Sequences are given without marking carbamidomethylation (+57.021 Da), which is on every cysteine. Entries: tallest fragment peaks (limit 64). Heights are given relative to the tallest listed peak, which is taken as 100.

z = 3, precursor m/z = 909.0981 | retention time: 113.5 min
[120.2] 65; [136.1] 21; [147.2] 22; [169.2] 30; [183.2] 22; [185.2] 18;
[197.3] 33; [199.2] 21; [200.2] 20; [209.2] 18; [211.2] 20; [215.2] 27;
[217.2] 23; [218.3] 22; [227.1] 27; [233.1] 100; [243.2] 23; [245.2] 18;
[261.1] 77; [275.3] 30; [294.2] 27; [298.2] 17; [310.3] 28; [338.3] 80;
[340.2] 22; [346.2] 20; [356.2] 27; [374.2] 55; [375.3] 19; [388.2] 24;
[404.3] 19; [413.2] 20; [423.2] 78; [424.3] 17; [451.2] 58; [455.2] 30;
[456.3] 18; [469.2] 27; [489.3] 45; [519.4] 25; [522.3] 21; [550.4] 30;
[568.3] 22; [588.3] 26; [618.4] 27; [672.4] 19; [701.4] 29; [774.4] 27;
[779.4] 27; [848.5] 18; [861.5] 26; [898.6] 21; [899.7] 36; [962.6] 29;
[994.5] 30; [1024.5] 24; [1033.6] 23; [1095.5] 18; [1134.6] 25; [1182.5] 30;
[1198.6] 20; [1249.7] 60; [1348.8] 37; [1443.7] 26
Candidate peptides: {"QVSDLEYALCNSFGFGGTN(deam)GSLIFK": "75%", "other": "25%"}
Assigned peaks: 120.2 = imm F; 136.1 = imm Y; 147.2 = y1; 261.1 = y4++; 294.2 = y2; 298.2 = b3-NH3; 413.2 = b4-NH3; 469.2 = y9++; 672.4 = b6; 779.4 = y7; 994.5 = y10; 1198.6 = y12; 1249.7 = y23++

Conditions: The sample was taken from Salmonella phage SPN3US. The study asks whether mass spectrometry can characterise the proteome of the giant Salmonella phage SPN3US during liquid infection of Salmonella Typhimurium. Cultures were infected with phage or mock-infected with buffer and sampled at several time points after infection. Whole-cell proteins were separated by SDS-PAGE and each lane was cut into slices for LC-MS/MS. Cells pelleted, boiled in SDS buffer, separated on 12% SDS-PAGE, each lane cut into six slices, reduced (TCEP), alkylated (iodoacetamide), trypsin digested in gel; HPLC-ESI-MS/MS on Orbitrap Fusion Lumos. Digestion protease: trypsin. MS instrument: Orbitrap Fusion Lumos. The fragment scans are low resolution (about ±0.5 m/z).